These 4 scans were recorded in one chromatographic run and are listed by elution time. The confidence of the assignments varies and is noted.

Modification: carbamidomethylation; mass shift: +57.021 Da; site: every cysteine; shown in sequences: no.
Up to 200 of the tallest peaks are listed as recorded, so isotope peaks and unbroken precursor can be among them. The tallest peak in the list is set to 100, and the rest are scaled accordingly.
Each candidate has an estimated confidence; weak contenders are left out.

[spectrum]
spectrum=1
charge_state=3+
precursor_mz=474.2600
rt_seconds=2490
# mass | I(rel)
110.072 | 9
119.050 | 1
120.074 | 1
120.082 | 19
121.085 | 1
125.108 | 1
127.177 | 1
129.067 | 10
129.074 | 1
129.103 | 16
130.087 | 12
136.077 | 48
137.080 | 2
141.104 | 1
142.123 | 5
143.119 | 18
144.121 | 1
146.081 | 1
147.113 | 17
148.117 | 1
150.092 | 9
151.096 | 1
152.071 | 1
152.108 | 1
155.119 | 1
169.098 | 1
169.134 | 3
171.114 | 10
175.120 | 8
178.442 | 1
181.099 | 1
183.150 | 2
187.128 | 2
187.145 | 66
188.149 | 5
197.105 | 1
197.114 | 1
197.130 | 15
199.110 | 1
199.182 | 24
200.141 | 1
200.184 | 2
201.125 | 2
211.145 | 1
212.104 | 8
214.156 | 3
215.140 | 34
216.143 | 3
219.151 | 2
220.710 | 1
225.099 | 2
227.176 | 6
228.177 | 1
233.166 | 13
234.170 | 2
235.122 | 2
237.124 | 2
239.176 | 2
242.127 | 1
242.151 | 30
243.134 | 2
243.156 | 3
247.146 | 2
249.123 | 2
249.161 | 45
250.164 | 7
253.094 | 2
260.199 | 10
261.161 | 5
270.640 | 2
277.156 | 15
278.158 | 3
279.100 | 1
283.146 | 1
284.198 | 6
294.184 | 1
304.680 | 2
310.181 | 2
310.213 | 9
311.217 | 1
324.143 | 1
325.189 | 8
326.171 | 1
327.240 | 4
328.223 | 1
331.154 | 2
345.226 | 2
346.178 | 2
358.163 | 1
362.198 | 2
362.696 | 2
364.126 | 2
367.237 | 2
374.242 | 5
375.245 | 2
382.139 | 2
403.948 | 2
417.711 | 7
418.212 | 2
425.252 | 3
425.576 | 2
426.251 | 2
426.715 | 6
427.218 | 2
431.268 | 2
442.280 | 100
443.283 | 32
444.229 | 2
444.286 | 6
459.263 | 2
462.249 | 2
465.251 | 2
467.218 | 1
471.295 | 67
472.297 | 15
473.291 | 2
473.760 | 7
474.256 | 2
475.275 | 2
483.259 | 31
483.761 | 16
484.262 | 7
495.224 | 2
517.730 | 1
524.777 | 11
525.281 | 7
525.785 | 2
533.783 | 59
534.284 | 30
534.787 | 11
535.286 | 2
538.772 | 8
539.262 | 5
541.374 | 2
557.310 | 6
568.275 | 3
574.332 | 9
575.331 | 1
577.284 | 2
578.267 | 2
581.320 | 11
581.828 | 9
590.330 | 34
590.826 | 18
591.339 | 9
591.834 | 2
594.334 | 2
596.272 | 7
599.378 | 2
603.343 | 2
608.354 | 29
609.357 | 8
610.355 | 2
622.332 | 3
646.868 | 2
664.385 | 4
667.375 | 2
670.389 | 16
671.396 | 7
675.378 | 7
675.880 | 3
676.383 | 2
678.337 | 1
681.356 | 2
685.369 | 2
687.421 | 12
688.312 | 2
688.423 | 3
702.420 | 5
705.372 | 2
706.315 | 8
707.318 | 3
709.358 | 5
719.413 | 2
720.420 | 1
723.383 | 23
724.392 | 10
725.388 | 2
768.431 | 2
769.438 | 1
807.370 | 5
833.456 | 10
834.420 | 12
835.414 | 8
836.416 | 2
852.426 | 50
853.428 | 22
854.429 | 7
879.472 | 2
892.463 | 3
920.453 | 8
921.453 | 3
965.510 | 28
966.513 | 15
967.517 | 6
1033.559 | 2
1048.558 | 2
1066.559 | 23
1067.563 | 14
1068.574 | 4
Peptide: AGLLTLEDHPNIK
Reliability: 90%
Precursor error: -9.8 ppm
Backbone bonds with an ion: 12 of 12
Species: Homo sapiens
Observed mass: 1419.758 Da
Fragment ions:
110.07: imm(H)
129.07: b2+
129.10: y1-H2O+
130.09: y1-NH3+
143.12: internal GL-CO
144.12: internal GL-CO isotope
147.11: y1+
148.12: y1+ isotope
171.11: internal GL
187.15: internal LT-CO
188.15: internal LT-CO isotope
197.13: internal LT-H2O
199.18: internal LL-CO
200.18: internal LL-CO isotope
212.10: internal PN
214.16: a3+
215.14: internal LT
216.14: internal LT isotope
225.10: internal DH-CO
227.18: internal LL
235.12: internal HP
242.15: b3+
243.13: internal LE
243.16: b3+ isotope
253.09: internal DH
260.20: y2+
284.20: internal GLL
304.68: y5++
310.21: internal LLT-H2O
311.22: internal LLT-H2O isotope
325.19: internal PNI
328.22: internal LLT
358.16: internal LED
362.20: y6++
362.70: y6++ isotope
364.13: internal EDH-H2O
374.24: y3+
375.25: y3+ isotope
382.14: internal EDH
417.71: y7-H2O++
418.21: y7-H2O++ isotope
426.72: y7++
427.22: y7++ isotope
462.25: internal HPNI
471.30: y4+
472.30: y4+ isotope
483.26: y8++
483.76: y8++ isotope
484.26: y8++ 2nd isotope
495.22: internal LEDH
524.78: y9-H2O++
525.28: y9-H2O++ isotope
525.79: y9-H2O++ 2nd isotope
533.78: y9++
534.28: y9++ isotope
534.79: y9++ 2nd isotope
535.29: y9++ 3rd isotope
581.32: y10-H2O++
590.33: y10++
590.83: y10++ isotope
608.35: y5+
609.36: y5+ isotope
646.87: y11++
675.38: y12++
675.88: y12++ isotope
676.38: y12++ 2nd isotope
705.37: y6-H2O+
723.38: y6+
724.39: y6+ isotope
834.42: y7-H2O+
852.43: y7+
853.43: y7+ isotope
854.43: y7+ 2nd isotope
965.51: y8+
966.51: y8+ isotope
967.52: y8+ 2nd isotope
1066.56: y9+
1067.56: y9+ isotope
1068.57: y9+ 2nd isotope

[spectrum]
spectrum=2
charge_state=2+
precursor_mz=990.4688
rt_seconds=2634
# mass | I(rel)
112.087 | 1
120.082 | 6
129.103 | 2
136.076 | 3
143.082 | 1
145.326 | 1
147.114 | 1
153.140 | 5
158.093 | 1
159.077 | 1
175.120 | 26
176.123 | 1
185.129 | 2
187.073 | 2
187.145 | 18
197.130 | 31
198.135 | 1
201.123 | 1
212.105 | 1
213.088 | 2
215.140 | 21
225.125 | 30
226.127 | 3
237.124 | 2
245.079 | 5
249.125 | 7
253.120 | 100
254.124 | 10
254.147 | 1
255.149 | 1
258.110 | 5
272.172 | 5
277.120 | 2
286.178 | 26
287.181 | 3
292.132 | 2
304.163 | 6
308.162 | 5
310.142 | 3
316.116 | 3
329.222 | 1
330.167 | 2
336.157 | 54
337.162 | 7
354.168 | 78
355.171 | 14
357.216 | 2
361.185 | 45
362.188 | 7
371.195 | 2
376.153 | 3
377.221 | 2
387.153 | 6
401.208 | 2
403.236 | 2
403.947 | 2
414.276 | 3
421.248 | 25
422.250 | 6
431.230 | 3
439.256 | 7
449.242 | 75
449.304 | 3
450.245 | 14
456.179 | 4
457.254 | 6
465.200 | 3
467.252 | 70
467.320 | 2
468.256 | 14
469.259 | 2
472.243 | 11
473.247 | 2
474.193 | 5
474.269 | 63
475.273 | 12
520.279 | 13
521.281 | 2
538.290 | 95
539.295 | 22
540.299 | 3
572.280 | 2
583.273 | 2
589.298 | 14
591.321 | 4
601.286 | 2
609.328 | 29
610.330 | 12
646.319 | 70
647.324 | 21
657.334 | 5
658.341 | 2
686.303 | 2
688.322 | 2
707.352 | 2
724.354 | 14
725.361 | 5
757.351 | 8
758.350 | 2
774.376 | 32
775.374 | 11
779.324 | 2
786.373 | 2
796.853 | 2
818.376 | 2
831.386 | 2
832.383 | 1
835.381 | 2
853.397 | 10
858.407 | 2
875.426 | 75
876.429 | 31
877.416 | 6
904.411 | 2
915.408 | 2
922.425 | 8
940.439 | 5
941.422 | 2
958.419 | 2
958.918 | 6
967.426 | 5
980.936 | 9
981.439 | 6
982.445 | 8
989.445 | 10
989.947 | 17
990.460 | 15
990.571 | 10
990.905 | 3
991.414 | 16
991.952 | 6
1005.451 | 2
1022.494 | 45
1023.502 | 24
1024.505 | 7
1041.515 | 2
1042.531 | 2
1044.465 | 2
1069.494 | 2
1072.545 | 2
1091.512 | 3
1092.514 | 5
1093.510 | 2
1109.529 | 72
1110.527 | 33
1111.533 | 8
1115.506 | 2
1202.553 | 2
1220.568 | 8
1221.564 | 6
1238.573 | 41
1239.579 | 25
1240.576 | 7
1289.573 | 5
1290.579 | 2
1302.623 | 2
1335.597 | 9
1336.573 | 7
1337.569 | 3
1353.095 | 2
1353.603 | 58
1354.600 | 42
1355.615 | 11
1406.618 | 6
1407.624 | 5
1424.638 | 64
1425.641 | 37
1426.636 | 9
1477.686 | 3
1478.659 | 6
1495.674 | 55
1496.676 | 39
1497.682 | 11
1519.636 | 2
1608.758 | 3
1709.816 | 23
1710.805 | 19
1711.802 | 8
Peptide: [+42.0106]-IDTIAADESFTQGDLGER
Reliability: 99%
Precursor error: +5.6 ppm
Backbone bonds with an ion: 16 of 17
Observed mass: 1978.923 Da
Fragment ions:
112.09: imm(R-NH3)
120.08: imm(F)
143.08: internal AA
158.09: y1-NH3+
159.08: internal AD-CO
175.12: y1+
176.12: y1+ isotope
185.13: internal IA
187.07: internal AD
187.15: internal TI-CO
197.13: internal TI-H2O
198.14: internal TI-H2O isotope
215.14: internal TI
245.08: internal DE
249.13: internal FT
253.12: b2-H2O+
254.12: b2-H2O+ isotope
258.11: internal AAD
286.18: internal TIA
287.18: internal TIA isotope
304.16: y2+
316.12: internal ADE
330.17: internal DTI
336.16: internal SFT
337.16: internal SFT isotope
354.17: b3-H2O+
355.17: b3-H2O+ isotope
357.22: internal TIAA
361.19: y3+
362.19: y3+ isotope
371.20: internal IAAD
387.15: internal AADE
401.21: internal DTIA
465.20: internal ESFT
467.25: b4-H2O+
468.26: b4-H2O+ isotope
469.26: b4-H2O+ 2nd isotope
474.27: y4+
475.27: y4+ isotope
538.29: b5-H2O+
539.30: b5-H2O+ isotope
540.30: b5-H2O+ 2nd isotope
589.30: y5+
609.33: b6-H2O+
610.33: b6-H2O+ isotope
646.32: y6+
647.32: y6+ isotope
724.35: b7-H2O+
725.36: b7-H2O+ isotope
757.35: y7-NH3+
758.35: y7-NH3+ isotope
774.38: y7+
775.37: y7+ isotope
853.40: b8-H2O+
858.41: y8-NH3+
875.43: y8+
876.43: y8+ isotope
904.41: y17-NH3++
940.44: b9-H2O+
1022.49: y9+
1023.50: y9+ isotope
1024.51: y9+ 2nd isotope
1091.51: y10-H2O+
1109.53: y10+
1110.53: y10+ isotope
1111.53: y10+ 2nd isotope
1220.57: y11-H2O+
1221.56: y11-H2O+ isotope
1238.57: y11+
1239.58: y11+ isotope
1240.58: y11+ 2nd isotope
1335.60: y12-H2O+
1336.57: y12-NH3+
1337.57: y12-NH3+ isotope
1353.60: y12+
1354.60: y12+ isotope
1355.62: y12+ 2nd isotope
1406.62: y13-H2O+
1407.62: y13-H2O+ isotope
1424.64: y13+
1425.64: y13+ isotope
1426.64: y13+ 2nd isotope
1478.66: y14-NH3+
1495.67: y14+
1496.68: y14+ isotope
1497.68: y14+ 2nd isotope
1608.76: y15+
1709.82: y16+
1710.81: y16+ isotope
1711.80: y16+ 2nd isotope

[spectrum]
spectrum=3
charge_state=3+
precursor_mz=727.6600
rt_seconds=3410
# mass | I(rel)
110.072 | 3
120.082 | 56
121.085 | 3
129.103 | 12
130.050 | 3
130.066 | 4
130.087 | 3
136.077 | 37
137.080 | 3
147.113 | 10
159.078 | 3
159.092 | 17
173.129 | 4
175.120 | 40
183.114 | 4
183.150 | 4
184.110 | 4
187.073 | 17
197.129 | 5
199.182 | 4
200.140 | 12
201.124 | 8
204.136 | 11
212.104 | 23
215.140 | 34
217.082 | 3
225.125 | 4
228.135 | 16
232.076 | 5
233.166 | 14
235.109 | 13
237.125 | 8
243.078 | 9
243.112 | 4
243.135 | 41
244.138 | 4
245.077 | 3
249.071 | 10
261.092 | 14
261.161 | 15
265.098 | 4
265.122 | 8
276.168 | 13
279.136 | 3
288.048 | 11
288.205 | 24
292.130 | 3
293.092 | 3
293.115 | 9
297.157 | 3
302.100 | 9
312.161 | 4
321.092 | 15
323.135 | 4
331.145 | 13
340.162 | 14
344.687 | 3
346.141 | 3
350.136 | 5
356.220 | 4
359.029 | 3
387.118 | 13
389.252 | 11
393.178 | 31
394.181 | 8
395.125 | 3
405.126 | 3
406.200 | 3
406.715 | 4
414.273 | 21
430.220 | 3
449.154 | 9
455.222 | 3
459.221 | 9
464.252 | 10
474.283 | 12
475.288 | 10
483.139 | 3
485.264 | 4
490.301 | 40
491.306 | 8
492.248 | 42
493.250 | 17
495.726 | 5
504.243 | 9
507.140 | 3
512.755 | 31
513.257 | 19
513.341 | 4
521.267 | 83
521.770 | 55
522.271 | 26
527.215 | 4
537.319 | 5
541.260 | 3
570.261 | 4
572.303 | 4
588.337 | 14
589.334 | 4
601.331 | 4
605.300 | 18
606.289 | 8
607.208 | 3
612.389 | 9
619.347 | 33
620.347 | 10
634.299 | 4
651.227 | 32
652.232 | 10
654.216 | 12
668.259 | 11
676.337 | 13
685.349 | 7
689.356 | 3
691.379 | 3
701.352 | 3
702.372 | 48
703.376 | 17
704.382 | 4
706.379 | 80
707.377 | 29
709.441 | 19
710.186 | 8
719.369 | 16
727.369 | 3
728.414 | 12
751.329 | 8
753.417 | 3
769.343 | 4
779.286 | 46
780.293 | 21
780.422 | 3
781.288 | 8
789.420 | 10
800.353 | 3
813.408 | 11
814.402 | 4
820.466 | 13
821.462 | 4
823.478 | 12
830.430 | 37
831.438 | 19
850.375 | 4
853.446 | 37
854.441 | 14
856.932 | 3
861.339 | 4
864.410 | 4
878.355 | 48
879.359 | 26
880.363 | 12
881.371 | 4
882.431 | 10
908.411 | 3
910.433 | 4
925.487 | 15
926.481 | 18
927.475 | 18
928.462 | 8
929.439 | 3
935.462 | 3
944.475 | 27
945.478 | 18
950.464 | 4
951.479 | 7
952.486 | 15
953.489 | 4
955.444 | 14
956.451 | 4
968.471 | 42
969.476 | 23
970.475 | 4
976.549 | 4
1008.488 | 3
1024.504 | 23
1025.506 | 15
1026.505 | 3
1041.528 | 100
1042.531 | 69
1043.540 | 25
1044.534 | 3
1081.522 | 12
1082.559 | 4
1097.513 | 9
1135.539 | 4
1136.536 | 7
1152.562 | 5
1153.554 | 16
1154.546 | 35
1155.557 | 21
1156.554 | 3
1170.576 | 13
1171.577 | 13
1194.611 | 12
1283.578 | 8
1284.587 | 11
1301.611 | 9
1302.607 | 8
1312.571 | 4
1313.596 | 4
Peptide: TYQVCQVMEPNQNNWLR as its M+1 isotope
Reliability: 50%
Other possibilities: TYQVCQ[+0.9840]VMEPNQNNWLR - 40%
The extra dalton could be deamidation or an isotope peak.
Species: Homo sapiens
Observed mass: 2179.958 Da (M+1 peak)
Fragment ions (first sequence):
136.08: imm(Y)
137.08: imm(Y) isotope
159.09: imm(W)
175.12: y1+
237.13: a2+
265.12: b2+
288.21: y2+
340.16: internal PNQ
393.18: b3+
394.18: b3+ isotope
464.25: a4+
474.28: y3+
492.25: b4+
493.25: b4+ isotope
512.76: y8-NH3++
513.26: y8-NH3++ isotope
521.27: y8++
521.77: y8++ isotope
522.27: y8++ 2nd isotope
685.35: y5-NH3+
702.37: y5+
703.38: y5+ isotope
704.38: y5+ 2nd isotope
813.41: y6-NH3+
830.43: y6+
831.44: y6+ isotope
944.48: y7+
945.48: y7+ isotope
1024.50: y8-NH3+
1025.51: y8-NH3+ isotope
1026.51: y8-NH3+ 2nd isotope
1041.53: y8+
1042.53: y8+ isotope
1043.54: y8+ 2nd isotope
1044.53: y8+ 3rd isotope
1152.56: y9-H2O+
1153.55: y9-NH3+
1170.58: y9+
1171.58: y9+ isotope
1284.59: y10-NH3+
1301.61: y10+
1302.61: y10+ isotope

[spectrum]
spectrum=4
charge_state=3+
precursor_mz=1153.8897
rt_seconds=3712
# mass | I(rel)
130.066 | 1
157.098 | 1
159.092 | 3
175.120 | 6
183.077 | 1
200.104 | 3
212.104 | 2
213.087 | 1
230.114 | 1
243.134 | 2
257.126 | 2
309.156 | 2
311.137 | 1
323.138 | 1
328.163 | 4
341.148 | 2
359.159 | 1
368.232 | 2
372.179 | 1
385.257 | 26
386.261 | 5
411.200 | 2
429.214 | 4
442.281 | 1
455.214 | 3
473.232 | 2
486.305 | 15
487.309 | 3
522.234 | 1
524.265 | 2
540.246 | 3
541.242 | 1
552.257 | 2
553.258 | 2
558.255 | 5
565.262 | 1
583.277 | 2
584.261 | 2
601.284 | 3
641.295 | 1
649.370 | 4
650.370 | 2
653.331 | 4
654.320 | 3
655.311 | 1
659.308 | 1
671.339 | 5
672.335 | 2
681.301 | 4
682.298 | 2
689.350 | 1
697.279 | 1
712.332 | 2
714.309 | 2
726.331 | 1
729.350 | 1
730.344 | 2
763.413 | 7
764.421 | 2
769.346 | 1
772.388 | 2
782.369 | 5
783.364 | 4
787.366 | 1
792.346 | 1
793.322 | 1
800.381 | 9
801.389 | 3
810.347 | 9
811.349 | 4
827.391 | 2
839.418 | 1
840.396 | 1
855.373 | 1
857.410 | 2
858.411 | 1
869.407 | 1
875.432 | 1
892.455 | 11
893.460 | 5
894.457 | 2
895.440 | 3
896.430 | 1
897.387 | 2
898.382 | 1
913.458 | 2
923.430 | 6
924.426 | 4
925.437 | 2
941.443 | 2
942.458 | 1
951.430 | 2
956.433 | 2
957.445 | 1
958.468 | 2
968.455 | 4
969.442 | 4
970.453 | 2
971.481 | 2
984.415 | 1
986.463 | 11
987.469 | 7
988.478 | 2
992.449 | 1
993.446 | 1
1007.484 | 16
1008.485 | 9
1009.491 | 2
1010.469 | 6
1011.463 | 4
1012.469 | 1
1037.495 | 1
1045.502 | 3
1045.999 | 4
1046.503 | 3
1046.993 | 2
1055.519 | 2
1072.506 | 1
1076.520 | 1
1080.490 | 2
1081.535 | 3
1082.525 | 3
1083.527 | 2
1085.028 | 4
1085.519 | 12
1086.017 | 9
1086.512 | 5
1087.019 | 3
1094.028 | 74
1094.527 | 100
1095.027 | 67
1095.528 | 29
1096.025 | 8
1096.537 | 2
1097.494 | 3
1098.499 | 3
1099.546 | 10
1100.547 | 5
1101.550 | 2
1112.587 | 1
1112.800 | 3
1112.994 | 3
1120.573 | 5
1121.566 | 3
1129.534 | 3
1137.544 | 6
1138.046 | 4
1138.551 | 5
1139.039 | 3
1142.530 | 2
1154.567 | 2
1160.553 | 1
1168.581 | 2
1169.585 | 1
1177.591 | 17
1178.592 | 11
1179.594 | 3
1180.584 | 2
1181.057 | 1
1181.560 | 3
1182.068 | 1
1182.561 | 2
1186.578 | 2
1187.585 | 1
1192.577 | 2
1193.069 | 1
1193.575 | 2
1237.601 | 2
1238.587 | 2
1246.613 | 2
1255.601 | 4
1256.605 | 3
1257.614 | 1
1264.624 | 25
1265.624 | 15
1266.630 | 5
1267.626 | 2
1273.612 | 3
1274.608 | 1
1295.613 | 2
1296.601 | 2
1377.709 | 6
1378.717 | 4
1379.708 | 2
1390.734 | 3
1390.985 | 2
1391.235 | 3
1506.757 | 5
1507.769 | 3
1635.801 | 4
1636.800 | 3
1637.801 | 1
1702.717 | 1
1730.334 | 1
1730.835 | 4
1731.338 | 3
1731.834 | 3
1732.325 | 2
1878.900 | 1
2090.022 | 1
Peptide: AQQTELEWISSPPNGWEEISGLDENYTPIR
Reliability: 99%
Precursor error: +6.0 ppm
Backbone bonds with an ion: 25 of 29
Species: Homo sapiens
Observed mass: 3458.647 Da
Fragment ions:
159.09: imm(W)
175.12: y1+
183.08: b2-NH3+
200.10: b2+
212.10: internal PN
230.11: internal QT
243.13: internal EL
257.13: internal QQ
309.16: internal PPN
311.14: b3-NH3+
328.16: b3+
341.15: internal QTE-H2O
359.16: internal QTE
368.23: y3-NH3+
372.18: internal ELE
385.26: y3+
386.26: y3+ isotope
411.20: b4-H2O+
429.21: b4+
486.31: y4+
487.31: y4+ isotope
540.25: b5-H2O+
552.26: internal PPNGW
558.26: b5+
649.37: y5+
650.37: y5+ isotope
653.33: b6-H2O+
671.34: b6+
681.30: internal PPNGWE
763.41: y6+
764.42: y6+ isotope
772.39: a7+
782.37: b7-H2O+
800.38: b7+
801.39: b7+ isotope
875.43: y7-NH3+
892.46: y7+
893.46: y7+ isotope
894.46: y7+ 2nd isotope
958.47: a8+
968.46: b8-H2O+
969.44: b8-NH3+
970.45: b8-NH3+ isotope
986.46: b8+
987.47: b8+ isotope
988.48: b8+ 2nd isotope
1007.48: y8+
1008.49: y8+ isotope
1009.49: y8+ 2nd isotope
1045.50: y18++
1046.00: y18++ isotope
1046.50: y18++ 2nd isotope
1081.54: b9-H2O+
1082.53: b9-NH3+
1083.53: b9-NH3+ isotope
1085.03: y19-H2O++
1085.52: y19-NH3++
1086.02: y19-NH3++ isotope
1086.51: y19-NH3++ 2nd isotope
1087.02: y19-NH3++ 3rd isotope
1094.03: y19++
1094.53: y19++ isotope
1095.03: y19++ 2nd isotope
1095.53: y19++ 3rd isotope
1099.55: b9+
1100.55: b9+ isotope
1101.55: b9+ 2nd isotope
1120.57: y9+
1137.54: y20++
1138.05: y20++ isotope
1138.55: y20++ 2nd isotope
1177.59: y10+
1178.59: y10+ isotope
1179.59: y10+ 2nd isotope
1181.06: y21++
1181.56: y21++ isotope
1182.07: y21++ 2nd isotope
1182.56: y21++ 3rd isotope
1186.58: b10+
1187.59: b10+ isotope
1237.60: y22++
1246.61: y11-H2O+
1255.60: b11-H2O+
1256.61: b11-H2O+ isotope
1257.61: b11-H2O+ 2nd isotope
1264.62: y11+
1265.62: y11+ isotope
1266.63: y11+ 2nd isotope
1267.63: y11+ 3rd isotope
1273.61: b11+
1274.61: b11+ isotope
1377.71: y12+
1378.72: y12+ isotope
1379.71: y12+ 2nd isotope
1506.76: y13+
1507.77: y13+ isotope
1635.80: y14+
1636.80: y14+ isotope
1637.80: y14+ 2nd isotope
1730.33: prec++
1730.84: prec++ isotope
1731.34: prec++ 2nd isotope
1731.83: prec++ 3rd isotope
1878.90: y16+

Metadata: Organism(s): Homo sapiens. The peptides come from proteins digested with trypsin. Ions fragmented via HCD.